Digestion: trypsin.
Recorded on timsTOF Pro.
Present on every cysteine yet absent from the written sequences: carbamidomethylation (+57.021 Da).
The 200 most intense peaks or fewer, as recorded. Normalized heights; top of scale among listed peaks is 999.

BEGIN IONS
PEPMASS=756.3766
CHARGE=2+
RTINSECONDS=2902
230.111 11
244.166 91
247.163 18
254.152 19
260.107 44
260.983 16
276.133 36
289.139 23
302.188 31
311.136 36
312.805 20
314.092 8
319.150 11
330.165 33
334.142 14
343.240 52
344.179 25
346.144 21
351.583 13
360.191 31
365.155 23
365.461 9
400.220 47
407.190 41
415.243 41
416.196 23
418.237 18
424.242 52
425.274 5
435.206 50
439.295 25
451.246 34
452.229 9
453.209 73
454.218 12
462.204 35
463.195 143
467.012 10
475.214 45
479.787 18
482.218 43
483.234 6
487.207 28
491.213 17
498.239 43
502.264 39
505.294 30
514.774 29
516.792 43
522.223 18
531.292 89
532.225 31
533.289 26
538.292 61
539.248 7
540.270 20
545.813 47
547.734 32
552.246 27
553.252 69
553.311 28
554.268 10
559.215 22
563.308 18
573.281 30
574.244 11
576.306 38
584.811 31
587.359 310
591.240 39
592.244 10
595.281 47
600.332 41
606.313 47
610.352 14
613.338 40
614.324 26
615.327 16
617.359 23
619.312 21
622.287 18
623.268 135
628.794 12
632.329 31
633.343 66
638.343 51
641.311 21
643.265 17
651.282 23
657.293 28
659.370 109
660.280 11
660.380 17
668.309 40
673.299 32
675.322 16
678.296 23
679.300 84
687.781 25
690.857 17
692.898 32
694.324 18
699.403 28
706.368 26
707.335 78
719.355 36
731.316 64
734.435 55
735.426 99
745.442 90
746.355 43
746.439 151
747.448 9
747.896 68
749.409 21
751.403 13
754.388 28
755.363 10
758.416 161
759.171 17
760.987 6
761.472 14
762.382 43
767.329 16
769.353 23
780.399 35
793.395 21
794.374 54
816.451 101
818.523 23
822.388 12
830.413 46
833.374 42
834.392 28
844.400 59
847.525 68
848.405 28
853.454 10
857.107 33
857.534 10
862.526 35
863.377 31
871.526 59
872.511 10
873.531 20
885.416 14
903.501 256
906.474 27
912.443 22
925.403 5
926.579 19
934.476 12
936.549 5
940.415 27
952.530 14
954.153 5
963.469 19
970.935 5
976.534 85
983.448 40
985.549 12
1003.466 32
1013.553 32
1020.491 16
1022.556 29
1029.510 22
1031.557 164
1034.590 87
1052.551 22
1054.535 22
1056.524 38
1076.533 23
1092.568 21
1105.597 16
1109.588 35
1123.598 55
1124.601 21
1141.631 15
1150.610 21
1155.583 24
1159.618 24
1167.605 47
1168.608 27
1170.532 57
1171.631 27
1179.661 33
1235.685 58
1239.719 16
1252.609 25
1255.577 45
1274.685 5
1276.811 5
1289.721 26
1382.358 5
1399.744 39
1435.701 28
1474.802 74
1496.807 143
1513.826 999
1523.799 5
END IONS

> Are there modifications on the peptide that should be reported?
No.

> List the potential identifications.
EFGFQSALTGMVPK
Estimated confidence: 99%

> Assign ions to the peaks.
y2 = 244.17; b3 = 334.14; y3 = 343.24; y8-NH3²⁺ = 400.22; b4-H2O = 463.20; y5 = 531.29; y6-H2O = 614.32; y6-H2O M+1 = 615.33; b6-H2O = 678.30; y7 = 745.44; b7 = 767.33; y8 = 816.45; b8-NH3 = 863.38; y9 = 903.50; b9-H2O = 963.47; y10-H2O = 1013.55; b10-H2O = 1020.49; y10 = 1031.56

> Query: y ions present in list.
y2, y3, y5, y7, y8, y9 and y10.